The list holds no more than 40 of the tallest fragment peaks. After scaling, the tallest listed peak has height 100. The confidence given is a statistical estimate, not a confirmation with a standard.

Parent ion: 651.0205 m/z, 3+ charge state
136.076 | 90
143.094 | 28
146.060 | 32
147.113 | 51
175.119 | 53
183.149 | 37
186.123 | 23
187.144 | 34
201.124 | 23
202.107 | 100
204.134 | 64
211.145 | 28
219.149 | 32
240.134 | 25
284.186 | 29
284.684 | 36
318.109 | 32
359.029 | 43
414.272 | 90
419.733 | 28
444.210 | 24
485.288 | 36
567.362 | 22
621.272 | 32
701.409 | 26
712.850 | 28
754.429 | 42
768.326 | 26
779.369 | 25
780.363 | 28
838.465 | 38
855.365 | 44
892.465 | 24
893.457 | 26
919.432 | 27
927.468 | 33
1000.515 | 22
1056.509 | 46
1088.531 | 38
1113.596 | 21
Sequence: KEGEPLFGAALHC[Propionamide]IPLGK
Est. probability: 40%
Runners-up: anything else (confidence 60%)
What each peak is: 147.113 is y1 +K, 204.134 is y2 +G, 414.272 is y4 +PL, 701.409 is y6 +C[Propionamide]I, 838.465 is y7 +H, 419.733 is y7++, 754.429 is y14++, 444.210 is b4, 1000.515 is b10, 1113.596 is b11 +L, 712.850 is b13++ +HC[Propionamide], 186.123 is y2-H2O, 240.134 is b2-H2O

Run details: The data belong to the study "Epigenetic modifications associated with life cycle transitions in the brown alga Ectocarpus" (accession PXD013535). In terms of species, the sample is from Ectocarpus siliculosus. The sample: strain: Ec32; material: histones from isolated nuclei; extract: acid-extracted histones, SDS-PAGE gel band, protease digest. Peptides were produced with trypsin as the protease. Which instrument and fragmentation? Q Exactive HF-X and HCD.